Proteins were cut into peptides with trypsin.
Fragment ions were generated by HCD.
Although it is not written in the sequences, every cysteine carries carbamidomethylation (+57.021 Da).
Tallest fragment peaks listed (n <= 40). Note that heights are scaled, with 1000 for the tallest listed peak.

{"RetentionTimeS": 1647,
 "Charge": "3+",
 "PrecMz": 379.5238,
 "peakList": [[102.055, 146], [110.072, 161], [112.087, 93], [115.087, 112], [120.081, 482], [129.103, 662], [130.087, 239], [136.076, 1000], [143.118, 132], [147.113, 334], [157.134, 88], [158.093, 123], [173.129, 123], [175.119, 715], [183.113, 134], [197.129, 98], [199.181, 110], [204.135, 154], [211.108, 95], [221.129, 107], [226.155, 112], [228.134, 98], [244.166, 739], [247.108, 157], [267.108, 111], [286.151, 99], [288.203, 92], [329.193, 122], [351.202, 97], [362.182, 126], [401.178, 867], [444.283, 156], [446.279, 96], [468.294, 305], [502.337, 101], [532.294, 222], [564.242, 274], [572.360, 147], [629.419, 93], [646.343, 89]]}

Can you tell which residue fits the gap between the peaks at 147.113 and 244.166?
Observed difference: 97.053. Matching residue: proline (P). Residue mass: 97.053.

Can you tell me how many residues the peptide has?
Residues: 9.

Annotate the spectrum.
147.113 y1, 244.166 y2, 444.283 y4, 286.151 b2, 401.178 b3, 564.242 b4, 129.103 y1-H2O, 130.087 y1-NH3, 226.155 y2-H2O, 102.055 imm E, 112.087 imm R-NH3, 136.076 imm Y

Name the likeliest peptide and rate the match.
REDYESLPK (prob. 99%)

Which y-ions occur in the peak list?
y1, y2 and y4.